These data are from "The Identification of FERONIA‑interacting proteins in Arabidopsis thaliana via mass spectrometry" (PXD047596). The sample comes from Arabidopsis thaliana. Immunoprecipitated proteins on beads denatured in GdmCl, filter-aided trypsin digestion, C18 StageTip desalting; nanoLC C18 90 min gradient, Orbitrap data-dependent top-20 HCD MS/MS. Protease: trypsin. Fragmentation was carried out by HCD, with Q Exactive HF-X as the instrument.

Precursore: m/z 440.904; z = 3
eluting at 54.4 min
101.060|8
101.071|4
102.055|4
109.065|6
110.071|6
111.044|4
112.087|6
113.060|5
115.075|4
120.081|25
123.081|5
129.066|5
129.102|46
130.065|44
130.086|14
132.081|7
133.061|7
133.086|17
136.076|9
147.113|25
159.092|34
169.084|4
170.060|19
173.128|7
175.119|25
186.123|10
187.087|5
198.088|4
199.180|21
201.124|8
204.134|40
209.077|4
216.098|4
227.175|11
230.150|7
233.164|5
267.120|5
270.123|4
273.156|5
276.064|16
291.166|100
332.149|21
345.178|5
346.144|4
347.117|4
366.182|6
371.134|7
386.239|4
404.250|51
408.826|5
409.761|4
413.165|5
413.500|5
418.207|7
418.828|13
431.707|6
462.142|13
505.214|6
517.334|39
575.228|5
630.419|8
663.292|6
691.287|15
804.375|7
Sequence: TKDC[+57.0215]WLIISGK
Confidence: 99%
Modified residues: carbamidomethylation on C4; Chemical formula: C59H97N15O17S; Share of listed intensity explained: 60%; Backbone bonds with an ion: 8 of 10; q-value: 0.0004; Protein: Cytochrome b5 isoform E (CYTB5-E, Q42342); Location: 19-29; Taxon: Arabidopsis thaliana; Observed mass: 1319.690 Da; Order not fixed by the main ion series: T1-K2, C4-W5
Labelled peaks: 291.166 y3; 404.250 y4; 129.102 y1-H2O; 204.134 y2; 517.334 y5; 159.092 imm W; 147.113 y1; 199.180 internal LI-CO; 276.064 internal DC[+57.0215]; 691.287 b5; 130.086 y1-NH3; 462.142 internal DC[+57.0215]W; 227.175 internal LI; 186.123 y2-H2O; 201.124 internal IS; 630.419 y6; 173.128 internal IS-CO; 230.150 b2; 804.375 b6; 663.292 a5; 273.156 y3-H2O; 345.178 b3; 575.228 internal DC[+57.0215]WL; 386.239 y4-H2O; 347.117 internal C[+57.0215]W; 346.144 b5^2+